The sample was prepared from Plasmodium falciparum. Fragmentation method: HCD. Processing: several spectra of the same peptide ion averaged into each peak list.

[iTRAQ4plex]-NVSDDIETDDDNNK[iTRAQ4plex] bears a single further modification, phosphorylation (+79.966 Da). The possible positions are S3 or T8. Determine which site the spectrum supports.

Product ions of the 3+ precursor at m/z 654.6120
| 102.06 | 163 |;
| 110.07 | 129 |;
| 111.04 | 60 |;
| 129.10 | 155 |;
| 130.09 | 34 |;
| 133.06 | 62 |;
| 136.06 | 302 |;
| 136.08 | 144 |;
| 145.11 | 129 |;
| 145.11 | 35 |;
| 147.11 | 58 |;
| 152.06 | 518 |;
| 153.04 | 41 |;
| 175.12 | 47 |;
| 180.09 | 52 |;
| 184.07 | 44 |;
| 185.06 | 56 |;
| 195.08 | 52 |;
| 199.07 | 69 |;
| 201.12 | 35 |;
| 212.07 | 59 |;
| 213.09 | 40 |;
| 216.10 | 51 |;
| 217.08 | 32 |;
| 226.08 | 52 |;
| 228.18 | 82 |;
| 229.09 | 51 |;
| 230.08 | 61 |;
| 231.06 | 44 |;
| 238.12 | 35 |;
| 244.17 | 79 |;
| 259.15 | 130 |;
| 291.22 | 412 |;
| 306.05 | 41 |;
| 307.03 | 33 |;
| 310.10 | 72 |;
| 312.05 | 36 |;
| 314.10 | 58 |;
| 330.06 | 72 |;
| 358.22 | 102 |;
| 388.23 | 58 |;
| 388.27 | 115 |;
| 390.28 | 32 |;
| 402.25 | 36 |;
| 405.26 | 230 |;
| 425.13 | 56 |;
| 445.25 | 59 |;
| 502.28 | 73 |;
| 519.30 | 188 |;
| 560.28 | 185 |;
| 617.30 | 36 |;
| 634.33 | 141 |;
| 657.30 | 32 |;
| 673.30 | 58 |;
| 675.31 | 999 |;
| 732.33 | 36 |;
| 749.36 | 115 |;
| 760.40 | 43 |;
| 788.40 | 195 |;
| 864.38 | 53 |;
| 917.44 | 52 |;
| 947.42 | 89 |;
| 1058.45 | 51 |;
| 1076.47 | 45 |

b4 at 560.28, b5 at 675.31 and b6 at 788.40 can be matched with the modification on T8, but not with it on S3. The location is T8: [iTRAQ4plex]-NVSDDIET[Phospho]DDDNNK[iTRAQ4plex].

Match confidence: almost certain
What each peak is: b5 at 675.31, y1 at 291.22, y2 at 405.26, b6 at 788.40, y3 at 519.30, b4 at 560.28, immonium E at 102.06, y4 at 634.33, b1 at 259.15, tag ion at 145.11, y5 at 749.36, b2 at 358.22, y7-H3PO4 at 947.42, y3-NH3 at 502.28, internal DN at 230.08, b3 at 445.25, y2-NH3 at 388.23, y6 at 864.38, b7 at 917.44, internal NN at 229.09, y8-H3PO4 at 1076.47, internal DD at 231.06, a6 at 760.40, y5-NH3 at 732.33, y4-NH3 at 617.30, b5-H2O at 657.30